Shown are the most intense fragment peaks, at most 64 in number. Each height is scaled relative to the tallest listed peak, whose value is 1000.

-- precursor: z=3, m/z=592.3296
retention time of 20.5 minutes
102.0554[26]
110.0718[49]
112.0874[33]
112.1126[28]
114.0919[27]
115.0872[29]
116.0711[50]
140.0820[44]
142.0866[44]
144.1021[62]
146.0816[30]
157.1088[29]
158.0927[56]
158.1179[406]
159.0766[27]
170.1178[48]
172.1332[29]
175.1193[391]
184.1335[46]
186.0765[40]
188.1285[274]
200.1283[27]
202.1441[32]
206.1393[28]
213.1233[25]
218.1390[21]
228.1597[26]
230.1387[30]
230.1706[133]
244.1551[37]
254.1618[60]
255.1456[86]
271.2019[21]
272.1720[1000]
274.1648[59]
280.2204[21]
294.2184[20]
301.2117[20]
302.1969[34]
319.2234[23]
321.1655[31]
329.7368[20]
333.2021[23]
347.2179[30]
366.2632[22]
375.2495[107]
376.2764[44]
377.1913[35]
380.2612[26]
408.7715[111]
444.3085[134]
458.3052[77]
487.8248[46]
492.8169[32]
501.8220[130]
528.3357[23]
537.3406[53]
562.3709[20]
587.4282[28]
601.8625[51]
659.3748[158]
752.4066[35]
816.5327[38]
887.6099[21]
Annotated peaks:
175.1193,y1 +R
272.1720,y2 +P
587.4282,b1 +(tmt)-K(tmt)
294.2184,b1++
329.7368,b2++ +A
380.2612,b3++ +T
816.5327,b4 +G
408.7715,b4++
458.3052,b5++ +V
501.8220,b6++ +S
537.3406,b7++ +A
601.8625,b8++ +E
659.3748,b9++ +D
752.4066,b11++ +AD
157.1088,y1-H2O
158.0927,y1-NH3
254.1618,y2-H2O
255.1456,y2-NH3
492.8169,b6-H2O++
528.3357,b7-H2O++
159.0766,internal TG
102.0554,imm(E)
112.0874,imm(R-NH3)
230.1706,cleaved tag
Candidate: (tmt)-K(tmt)ATGVSAEDADPR (prob. 0.99)
Calculated monoisotopic mass: 1773.9627 Da
Share of listed intensity explained: 55%
Observed mass: 1773.967 Da

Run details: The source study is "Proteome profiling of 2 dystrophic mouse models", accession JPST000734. Species of origin: Mus musculus. The protease used was trypsin. Acquisition: HCD on Q Exactive.